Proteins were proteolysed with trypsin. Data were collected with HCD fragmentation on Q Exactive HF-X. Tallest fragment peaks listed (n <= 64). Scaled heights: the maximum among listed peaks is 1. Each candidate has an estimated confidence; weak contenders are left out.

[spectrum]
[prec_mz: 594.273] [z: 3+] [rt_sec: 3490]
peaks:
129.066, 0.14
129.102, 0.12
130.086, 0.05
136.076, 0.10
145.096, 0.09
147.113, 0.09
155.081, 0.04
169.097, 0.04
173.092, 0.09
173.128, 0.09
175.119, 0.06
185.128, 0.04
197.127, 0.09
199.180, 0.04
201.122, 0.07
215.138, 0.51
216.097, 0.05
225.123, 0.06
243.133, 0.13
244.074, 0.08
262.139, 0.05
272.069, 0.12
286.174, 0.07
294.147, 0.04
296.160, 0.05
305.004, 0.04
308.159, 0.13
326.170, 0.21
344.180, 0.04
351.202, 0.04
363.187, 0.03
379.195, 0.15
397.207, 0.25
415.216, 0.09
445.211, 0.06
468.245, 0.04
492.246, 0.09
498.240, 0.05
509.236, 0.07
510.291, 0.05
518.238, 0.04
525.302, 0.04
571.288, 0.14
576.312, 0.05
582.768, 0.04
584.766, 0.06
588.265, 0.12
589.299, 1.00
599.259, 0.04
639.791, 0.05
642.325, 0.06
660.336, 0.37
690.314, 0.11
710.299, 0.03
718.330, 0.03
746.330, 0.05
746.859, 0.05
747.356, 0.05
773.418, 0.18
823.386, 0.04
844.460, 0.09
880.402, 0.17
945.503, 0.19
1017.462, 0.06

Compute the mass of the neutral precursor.
Evaluating 3 × (m/z − 1.00728) gives 1779.797 Da.

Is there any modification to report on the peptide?
Yes. What should be reported: carbamidomethylation on C2.

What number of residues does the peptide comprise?
15 amino acid residues.

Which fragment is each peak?
147.11  y1 +K
262.14  y2 +D
363.19  y3 +T
710.30  y6 +DMT
823.39  y7 +L
880.40  y8 +G
1017.46  y9 +H
509.24  y9++
582.77  y10++ +F
639.79  y11++ +N
690.31  y12++ +T
746.86  y13++ +L
498.24  y13+++
129.10  y1-H2O
130.09  y1-NH3
173.09  y3-H2O++
272.07  b2-NH3
599.26  b5-H2O
746.33  b6-H2O
584.77  b10-H2O++
588.27  precursor-H2O+++
747.36  y13++ isotope

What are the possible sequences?
  QC(cam)LTNFHGLDMTTDK, 99%
Probably mixed in: EITALAPPTM(ox)K (2+), giving b2 243.13, y2 294.15, b3 344.18, b4 415.22, y4 492.25, y5 589.30, y6 660.34, y7 773.42, y8 844.46, y9 945.50